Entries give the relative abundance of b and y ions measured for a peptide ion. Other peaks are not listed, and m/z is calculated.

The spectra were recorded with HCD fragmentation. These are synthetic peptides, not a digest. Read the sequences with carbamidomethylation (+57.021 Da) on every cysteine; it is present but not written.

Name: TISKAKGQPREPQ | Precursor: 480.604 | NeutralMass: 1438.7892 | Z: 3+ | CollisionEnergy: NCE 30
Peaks
    147.076 80 "y1"
    215.139 90 "b2"
    244.129 60 "y2"
    470.254 30 "y8++"
    505.773 100 "y9++"
    569.820 80 "y10++"
    598.841 30 "b11++"
    613.336 999 "y11++"
    626.326 210 "y5"
    647.367 30 "b12++"
    669.878 50 "y12++"
    811.406 110 "y7"
    939.501 30 "y8"
    1010.538 50 "y9"

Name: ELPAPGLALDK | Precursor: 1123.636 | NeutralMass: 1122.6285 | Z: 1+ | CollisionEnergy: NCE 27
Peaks
    243.134 30 "b2"
    411.224 20 "b4"
    446.261 110 "y4"
    559.345 20 "y5"
    565.298 20 "b6"
    678.382 90 "b7"
    713.419 999 "y7"
    749.419 160 "b8"
    784.456 30 "y8"
    862.503 140 "b9"
    881.509 919 "y9"
    977.530 70 "b10"
    994.593 70 "y10"

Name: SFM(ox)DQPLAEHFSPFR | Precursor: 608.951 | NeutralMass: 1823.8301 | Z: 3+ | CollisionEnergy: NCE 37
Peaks
    175.119 280 "y1"
    235.108 340 "b2"
    382.143 110 "b3"
    395.703 380 "y6++"
    419.240 390 "y3"
    460.225 30 "y7++"
    495.743 300 "y8++"
    497.170 30 "b4"
    506.272 789 "y4"
    552.285 240 "y9++"
    600.812 929 "y10++"
    625.229 20 "b5"
    653.341 999 "y5"
    722.354 40 "y12++"
    790.399 869 "y6"
    795.872 30 "y13++"
    906.403 10 "b8"
    919.442 500 "y7"
    990.479 709 "y8"
    1103.563 270 "y9"
    1200.616 809 "y10"
    1328.675 20 "y11"
    1443.702 20 "y12"

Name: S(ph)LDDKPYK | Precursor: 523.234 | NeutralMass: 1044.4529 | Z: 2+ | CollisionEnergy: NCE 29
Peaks
    147.113 529 "y1"
    281.090 50 "b2"
    310.176 150 "y2"
    325.679 50 "y5++"
    383.193 150 "y6++"
    407.229 679 "y3"
    439.735 160 "y7++"
    535.324 330 "y4"
    650.351 539 "y5"
    765.378 999 "y6"
    878.462 110 "y7"

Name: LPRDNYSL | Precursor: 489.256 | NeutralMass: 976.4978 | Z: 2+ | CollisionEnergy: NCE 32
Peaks
    132.102 657 "y1"
    219.134 712 "y2"
    298.661 68 "b5++"
    367.245 41 "b3"
    380.193 55 "b6++"
    423.709 123 "b7++"
    432.714 14 "y7++"
    482.272 96 "b4"
    596.315 890 "b5"
    759.378 999 "b6"
    767.368 96 "y6"
    846.410 630 "b7"
    864.421 616 "y7"

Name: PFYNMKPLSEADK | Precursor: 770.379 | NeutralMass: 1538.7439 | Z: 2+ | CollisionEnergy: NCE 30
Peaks
    147.113 140 "y1"
    245.128 559 "b2"
    333.177 100 "y3"
    408.192 180 "b3"
    462.219 50 "y4"
    522.235 180 "b4"
    549.251 110 "y5"
    566.787 80 "y10++"
    648.319 430 "y11++"
    653.275 120 "b5"
    697.326 90 "b12++"
    721.853 300 "y12++"
    759.388 999 "y7"
    781.370 130 "b6"
    887.483 320 "y8"
    1018.524 250 "y9"
    1132.567 220 "y10"
    1207.582 60 "b10"
    1295.630 310 "y11"

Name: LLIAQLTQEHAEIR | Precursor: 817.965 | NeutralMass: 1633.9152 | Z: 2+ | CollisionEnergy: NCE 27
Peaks
    175.119 262 "y1"
    227.175 639 "b2"
    288.203 672 "y2"
    340.259 344 "b3"
    411.297 213 "b4"
    417.246 98 "y3"
    488.283 246 "y4"
    539.355 246 "b5"
    548.791 82 "y9++"
    612.820 180 "y10++"
    625.342 360 "y5"
    648.339 753 "y11++"
    652.439 131 "b6"
    704.881 852 "y12++"
    753.487 65 "b7"
    754.384 311 "y6"
    761.423 197 "y13++"
    882.443 426 "y7"
    983.490 999 "y8"
    1010.588 65 "b9"
    1096.575 672 "y9"
    1147.647 98 "b10"
    1218.684 82 "b11"
    1224.633 557 "y10"
    1295.670 688 "y11"
    1347.727 328 "b12"
    1408.754 115 "y12"
    1460.811 98 "b13"

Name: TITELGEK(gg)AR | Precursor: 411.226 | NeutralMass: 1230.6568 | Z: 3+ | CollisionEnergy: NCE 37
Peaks
    175.119 220 "y1"
    215.139 240 "b2"
    246.156 200 "y2"
    309.172 30 "y4++"
    316.187 40 "b3"
    337.683 10 "y5++"
    394.225 20 "y6++"
    445.229 20 "b4"
    488.294 300 "y3"
    617.337 360 "y4"
    674.358 999 "y5"
    787.442 649 "y6"
    916.485 80 "y7"
    1017.532 20 "y8"